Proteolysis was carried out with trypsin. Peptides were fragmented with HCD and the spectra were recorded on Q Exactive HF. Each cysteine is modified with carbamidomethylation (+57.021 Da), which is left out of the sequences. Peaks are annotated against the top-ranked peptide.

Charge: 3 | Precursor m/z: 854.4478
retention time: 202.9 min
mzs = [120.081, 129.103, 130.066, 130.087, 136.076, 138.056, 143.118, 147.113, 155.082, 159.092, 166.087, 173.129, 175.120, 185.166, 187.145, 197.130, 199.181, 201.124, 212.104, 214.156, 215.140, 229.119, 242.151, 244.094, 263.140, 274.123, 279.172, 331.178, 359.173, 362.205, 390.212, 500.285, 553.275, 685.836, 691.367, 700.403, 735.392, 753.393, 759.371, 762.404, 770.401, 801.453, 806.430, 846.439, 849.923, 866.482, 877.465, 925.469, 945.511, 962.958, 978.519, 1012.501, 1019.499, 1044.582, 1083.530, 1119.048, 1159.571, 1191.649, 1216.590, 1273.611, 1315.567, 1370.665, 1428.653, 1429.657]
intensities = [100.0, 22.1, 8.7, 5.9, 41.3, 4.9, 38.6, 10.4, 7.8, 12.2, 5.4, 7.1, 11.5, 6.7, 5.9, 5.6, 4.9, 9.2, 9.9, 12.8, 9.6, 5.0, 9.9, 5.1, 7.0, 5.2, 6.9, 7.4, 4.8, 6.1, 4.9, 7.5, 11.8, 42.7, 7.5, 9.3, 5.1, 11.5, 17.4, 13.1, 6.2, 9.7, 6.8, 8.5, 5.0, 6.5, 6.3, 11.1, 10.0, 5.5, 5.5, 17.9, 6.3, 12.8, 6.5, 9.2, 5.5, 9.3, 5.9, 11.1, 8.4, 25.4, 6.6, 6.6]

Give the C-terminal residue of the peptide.
It is lysine (K).

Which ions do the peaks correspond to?
y1 147.11
y4 362.21
y7 691.37
y8 762.40
y9 925.47
y10 1012.50
y11 1159.57
y12 1216.59
y13 1273.61
y14 1370.67
y14 2+ 685.84
y15 2+ 759.37
b2 215.14
b8 846.44
b9 945.51
b10 1044.58
b11 1191.65
y1-H2O 129.10
y1-NH3 130.09
y2-NH3 201.12
y17-NH3 2+ 849.92
b2-H2O 197.13
a2 187.15
int PG 155.08
int PGG 212.10
int LD 229.12
int FPGG 359.17
imm(F) 120.08
imm(Y) 136.08

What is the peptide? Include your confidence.
ITLDAFQGVVFPGGFSYADTLGSAK - confident

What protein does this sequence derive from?
Phosphoribosylformylglycinamidine synthase (A0A8R1WNH8), residues 1107 to 1131.